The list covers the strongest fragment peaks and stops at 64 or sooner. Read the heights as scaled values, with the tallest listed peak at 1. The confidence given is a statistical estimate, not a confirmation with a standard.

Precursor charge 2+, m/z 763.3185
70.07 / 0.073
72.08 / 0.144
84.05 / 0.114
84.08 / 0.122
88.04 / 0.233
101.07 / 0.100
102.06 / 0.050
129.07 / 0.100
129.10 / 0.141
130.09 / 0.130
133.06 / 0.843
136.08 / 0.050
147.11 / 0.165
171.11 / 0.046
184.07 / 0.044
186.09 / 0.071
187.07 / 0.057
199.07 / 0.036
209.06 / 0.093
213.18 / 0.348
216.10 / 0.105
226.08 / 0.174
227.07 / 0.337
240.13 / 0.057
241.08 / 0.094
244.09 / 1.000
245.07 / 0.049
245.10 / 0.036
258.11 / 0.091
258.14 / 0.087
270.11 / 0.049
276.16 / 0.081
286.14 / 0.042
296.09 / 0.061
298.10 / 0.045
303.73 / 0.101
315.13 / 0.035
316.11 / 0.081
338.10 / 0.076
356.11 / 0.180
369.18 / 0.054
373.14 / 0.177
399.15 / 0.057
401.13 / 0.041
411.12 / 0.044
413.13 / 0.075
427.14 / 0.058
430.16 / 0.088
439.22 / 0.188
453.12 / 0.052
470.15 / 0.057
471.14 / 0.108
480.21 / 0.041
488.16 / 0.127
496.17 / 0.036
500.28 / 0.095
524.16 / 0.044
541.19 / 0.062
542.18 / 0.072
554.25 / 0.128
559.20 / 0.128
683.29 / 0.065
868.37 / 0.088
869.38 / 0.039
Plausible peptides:
1. DQEDAVGQEDYEK (very strong)
Modifications: none; Theoretical neutral mass: 1524.6216 Da; Explained intensity: 65%; Protein's organism: Fructobacillus tropaeoli; Precursor neutral mass: 1524.622 Da; Order not shown by the fragments: D1-Q2, G7-Q8
Matched peaks: 244.09 b2; 227.07 b2-NH3; 88.04 a1; 439.22 y3; 356.11 b3-NH3; 373.14 b3; 226.08 b2-H2O; 147.11 y1; 72.08 imm(V); 129.10 y1-H2O; 130.09 y1-NH3; 554.25 y4; 559.20 b5; 488.16 b4; 84.08 imm(K-NH3); 84.05 imm(E-H2O); 471.14 b4-NH3; 216.10 a2; 101.07 imm(Q); 258.11 internal QE; 868.37 y7; 430.16 internal GQED; 258.14 y2-H2O; 316.11 internal EDA; 276.16 y2; 542.18 b5-NH3; 186.09 internal GQ; 683.29 y5; 541.19 b5-H2O; 187.07 internal DA; 470.15 b4-H2O; 136.08 imm(Y); 102.06 imm(E); 171.11 internal AV; 298.10 internal EDA-H2O; 286.14 internal DAV; 315.13 internal GQE

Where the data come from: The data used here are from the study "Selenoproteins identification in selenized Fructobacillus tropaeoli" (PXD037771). The biological material was derived from Fructobacillus tropaeoli. The digest was prepared with trypsin. Peptides were fragmented with HCD and the spectra were recorded on Q Exactive HF.